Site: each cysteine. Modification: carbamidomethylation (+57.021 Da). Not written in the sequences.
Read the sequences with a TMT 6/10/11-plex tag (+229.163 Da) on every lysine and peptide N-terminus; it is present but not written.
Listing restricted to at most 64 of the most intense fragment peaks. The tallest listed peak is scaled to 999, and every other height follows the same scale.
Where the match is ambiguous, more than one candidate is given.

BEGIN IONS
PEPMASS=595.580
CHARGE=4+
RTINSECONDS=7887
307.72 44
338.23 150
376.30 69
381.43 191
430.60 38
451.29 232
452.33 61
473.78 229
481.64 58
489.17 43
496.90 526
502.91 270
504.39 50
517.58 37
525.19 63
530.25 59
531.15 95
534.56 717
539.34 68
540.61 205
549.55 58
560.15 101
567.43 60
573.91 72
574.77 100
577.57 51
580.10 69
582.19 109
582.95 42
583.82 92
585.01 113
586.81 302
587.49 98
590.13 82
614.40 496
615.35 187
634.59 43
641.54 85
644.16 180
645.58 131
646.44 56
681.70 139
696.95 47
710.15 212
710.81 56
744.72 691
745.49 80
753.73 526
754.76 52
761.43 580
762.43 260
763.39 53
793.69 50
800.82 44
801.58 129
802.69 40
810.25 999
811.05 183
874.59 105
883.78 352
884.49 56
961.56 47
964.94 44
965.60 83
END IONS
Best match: HNLLRPETVESLFYLYR (fairly confident, 95%)
Formula: C108[13C]4H172N27[15N]O29; Monoisotopic mass: 2378.2950 Da; Matched intensity: 58%; Bond coverage: 7 of 16; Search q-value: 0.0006; Measured neutral mass: 2378.291 Da; Residues the ladder does not order: H1-V9, Y16-R17
Peak assignments: y2 (338.23), y3 (451.29), y4 (614.40), y4^2 (307.72), y5 (761.43), y5^2 (381.43), y6 (874.59), y7 (961.56), b9^2 (645.58), b10^2 (710.15), b10^3 (473.78), b11^2 (753.73), b11^3 (502.91), b12^2 (810.25), b12^3 (540.61), b13^2 (883.78), b15^3 (681.70), b11-18^2 (744.72), y3 M+1 (452.33), y4 M+1 (615.35), y5 M+1 (762.43)

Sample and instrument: organism=Homo sapiens. Proteolytic enzyme: trypsin. Mass spectrometer: Orbitrap Fusion Lumos. Fragmentation method: CID. Fragments were measured at unit resolution, so match them within 0.5 m/z.